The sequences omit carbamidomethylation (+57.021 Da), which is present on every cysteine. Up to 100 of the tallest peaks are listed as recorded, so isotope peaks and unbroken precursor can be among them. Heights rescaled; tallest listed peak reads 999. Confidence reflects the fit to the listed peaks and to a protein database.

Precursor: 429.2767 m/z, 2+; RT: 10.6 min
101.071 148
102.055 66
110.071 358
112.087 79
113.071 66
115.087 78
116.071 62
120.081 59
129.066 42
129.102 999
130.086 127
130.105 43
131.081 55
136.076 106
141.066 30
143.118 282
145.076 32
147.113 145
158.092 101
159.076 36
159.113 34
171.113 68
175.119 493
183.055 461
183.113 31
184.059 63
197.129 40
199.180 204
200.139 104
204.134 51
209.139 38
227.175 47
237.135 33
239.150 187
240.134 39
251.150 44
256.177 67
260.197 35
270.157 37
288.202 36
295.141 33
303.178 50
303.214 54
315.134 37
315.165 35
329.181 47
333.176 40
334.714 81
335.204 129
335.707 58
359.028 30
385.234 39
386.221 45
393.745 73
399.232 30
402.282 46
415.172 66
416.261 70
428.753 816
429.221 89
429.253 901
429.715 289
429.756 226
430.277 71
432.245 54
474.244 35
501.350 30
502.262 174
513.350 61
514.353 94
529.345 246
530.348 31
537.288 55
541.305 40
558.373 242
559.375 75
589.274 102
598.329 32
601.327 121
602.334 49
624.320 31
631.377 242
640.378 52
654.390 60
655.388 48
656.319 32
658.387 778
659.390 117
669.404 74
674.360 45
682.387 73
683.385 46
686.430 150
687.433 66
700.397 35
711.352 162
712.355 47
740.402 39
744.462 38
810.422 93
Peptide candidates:
1. LIAKVEGK (strong)
Monoisotopic mass: 856.5382 Da
Matched intensity: 17%
Cleavages seen: 6 of 7
From protein: Eukaryotic translation initiation factor 5 (EIF5, P55010)
Position in protein: 21-28
Species: Homo sapiens
Precursor neutral mass: 856.539 Da
Residues whose order the peaks leave open: A3-K4
Matched peaks:
102.055,immonium E
129.102,y1-H2O
130.086,y1-NH3
130.105,y1-H2O 13C
147.113,y1
199.180,a2
204.134,y2
227.175,b2
315.165,y3-H2O
333.176,y3
432.245,y4
631.377,y6
744.462,y7

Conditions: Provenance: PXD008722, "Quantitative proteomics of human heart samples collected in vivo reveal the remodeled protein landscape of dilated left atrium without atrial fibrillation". The sample is from Homo sapiens. The sample: material: right atrium biopsy; clinical group: mitral valve regurgitation; fraction: 10. Proteolysis: trypsin. The instrument was Q Exactive, and the fragmentation method was HCD.